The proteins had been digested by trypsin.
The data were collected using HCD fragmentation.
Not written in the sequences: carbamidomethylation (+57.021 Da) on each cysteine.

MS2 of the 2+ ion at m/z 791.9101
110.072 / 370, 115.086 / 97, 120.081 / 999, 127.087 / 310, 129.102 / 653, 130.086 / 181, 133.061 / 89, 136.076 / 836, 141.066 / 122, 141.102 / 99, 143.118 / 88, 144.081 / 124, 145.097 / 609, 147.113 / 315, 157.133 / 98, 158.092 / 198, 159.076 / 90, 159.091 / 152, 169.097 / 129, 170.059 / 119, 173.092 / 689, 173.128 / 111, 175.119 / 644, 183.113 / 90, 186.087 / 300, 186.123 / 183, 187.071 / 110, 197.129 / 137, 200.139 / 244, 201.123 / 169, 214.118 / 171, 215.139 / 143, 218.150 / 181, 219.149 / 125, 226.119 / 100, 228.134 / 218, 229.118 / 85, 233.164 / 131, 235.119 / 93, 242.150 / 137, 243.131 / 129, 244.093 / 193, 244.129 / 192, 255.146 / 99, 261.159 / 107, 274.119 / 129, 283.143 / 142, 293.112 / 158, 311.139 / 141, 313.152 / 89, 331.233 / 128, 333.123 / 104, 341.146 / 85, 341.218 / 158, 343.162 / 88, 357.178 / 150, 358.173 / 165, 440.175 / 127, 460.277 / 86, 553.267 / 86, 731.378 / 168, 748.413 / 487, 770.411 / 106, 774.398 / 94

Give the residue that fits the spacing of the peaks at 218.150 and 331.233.
The peaks are 113.083 apart, matching leucine or isoleucine (L/I) with residue mass 113.084.

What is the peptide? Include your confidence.
TAANVNEIFYEIAK (almost certain)

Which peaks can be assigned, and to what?
120.081 (imm. F), 129.102 (y1-H2O), 130.086 (y1-NH3), 136.076 (imm. Y), 145.097 (a2), 147.113 (y1), 173.092 (b2), 200.139 (y2-H2O), 201.123 (y2-NH3), 218.150 (y2), 226.119 (b3-H2O), 244.129 (b3), 331.233 (y3), 341.146 (b4-NH3), 343.162 (int. VNE), 357.178 (int. NEI), 358.173 (b4), 460.277 (y4), 553.267 (int. EIFY), 770.411 (y6)

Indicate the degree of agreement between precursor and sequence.
Taking 791.9092 as the calculated m/z, the error equals +1.1 ppm.

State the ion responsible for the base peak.
m/z: 120.081 | Ion: imm. F | Description: the immonium ion of phenylalanine

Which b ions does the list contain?
b2, b3 and b4.